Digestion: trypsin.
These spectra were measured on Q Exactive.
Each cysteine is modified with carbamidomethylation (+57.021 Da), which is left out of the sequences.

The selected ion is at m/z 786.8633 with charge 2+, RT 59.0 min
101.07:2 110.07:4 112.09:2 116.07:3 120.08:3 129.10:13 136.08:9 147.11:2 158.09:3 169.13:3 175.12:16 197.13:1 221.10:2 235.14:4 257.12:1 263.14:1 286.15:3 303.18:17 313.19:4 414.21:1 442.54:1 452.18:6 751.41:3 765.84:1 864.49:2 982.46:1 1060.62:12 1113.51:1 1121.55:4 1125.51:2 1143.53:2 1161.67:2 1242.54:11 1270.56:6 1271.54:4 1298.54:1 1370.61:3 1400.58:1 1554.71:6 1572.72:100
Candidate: GVTGDNMLSLMEQR with a sodium ion in place of a proton (+21.982 Da); the site is not settled
Confidence: unlikely
Measured neutral mass: 1571.712 Da
Peak labels:
175.12 → y1 +R
303.18 → y2 +Q
1121.55 → y9
452.18 → b5
1270.56 → b12
158.09 → y1-NH3
286.15 → y2-NH3
414.21 → y3-H2O
1298.54 → y11-NH3
129.10 → a2
1242.54 → a12
1572.72 → precursor
101.07 → imm Q
112.09 → imm R-NH3